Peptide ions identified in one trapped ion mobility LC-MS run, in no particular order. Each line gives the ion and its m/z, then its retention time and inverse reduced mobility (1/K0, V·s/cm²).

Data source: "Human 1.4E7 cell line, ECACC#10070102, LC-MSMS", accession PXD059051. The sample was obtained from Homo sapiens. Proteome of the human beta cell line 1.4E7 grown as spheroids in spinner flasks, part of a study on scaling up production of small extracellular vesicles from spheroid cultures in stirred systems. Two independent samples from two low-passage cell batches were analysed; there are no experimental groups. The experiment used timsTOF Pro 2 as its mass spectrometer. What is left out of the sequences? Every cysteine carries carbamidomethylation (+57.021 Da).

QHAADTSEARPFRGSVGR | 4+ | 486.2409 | 8.3 min | 0.777
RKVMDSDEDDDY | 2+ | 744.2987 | 8.9 min | 0.942
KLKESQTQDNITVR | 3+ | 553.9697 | 7.9 min | 0.777
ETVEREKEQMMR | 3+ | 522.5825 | 8.3 min | 0.761
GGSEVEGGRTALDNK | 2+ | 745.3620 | 7.8 min | 1.014
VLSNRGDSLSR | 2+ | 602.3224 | 7.3 min | 0.916
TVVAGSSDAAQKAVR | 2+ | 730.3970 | 8.8 min | 1.065
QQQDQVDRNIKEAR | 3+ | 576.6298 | 6.8 min | 0.813
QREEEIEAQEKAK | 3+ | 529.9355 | 5.3 min | 0.790
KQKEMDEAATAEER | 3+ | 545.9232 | 5.4 min | 0.759
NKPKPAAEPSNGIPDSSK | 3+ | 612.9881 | 7.1 min | 0.867
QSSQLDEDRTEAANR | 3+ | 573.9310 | 7.4 min | 0.774
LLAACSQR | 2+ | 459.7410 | 8.4 min | 0.786
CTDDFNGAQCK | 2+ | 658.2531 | 8.1 min | 0.907
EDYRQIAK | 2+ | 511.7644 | 8.7 min | 0.807
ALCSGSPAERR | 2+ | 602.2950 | 5.0 min | 0.881
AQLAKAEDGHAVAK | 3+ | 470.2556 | 5.0 min | 0.767
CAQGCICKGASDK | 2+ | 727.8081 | 4.4 min | 0.962
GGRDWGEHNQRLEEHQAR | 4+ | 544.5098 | 6.9 min | 0.800
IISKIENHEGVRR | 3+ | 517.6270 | 6.7 min | 0.761
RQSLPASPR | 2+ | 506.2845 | 7.2 min | 0.832
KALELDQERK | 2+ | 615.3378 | 6.9 min | 0.880
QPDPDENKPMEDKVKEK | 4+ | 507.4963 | 6.9 min | 0.771
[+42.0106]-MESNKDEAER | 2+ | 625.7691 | 6.4 min | 0.896
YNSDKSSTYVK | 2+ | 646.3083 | 5.3 min | 0.917
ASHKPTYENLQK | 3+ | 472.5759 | 6.3 min | 0.761
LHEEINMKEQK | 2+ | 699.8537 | 8.3 min | 0.976
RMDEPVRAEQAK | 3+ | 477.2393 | 5.7 min | 0.794
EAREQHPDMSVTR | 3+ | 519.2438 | 7.3 min | 0.800
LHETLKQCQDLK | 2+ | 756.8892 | 8.5 min | 1.035
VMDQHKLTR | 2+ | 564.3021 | 4.9 min | 0.858
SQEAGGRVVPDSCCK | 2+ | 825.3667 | 7.6 min | 1.005
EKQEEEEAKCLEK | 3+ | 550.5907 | 6.9 min | 0.793
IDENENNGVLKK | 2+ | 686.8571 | 8.3 min | 0.942
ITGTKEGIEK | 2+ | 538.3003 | 5.0 min | 0.836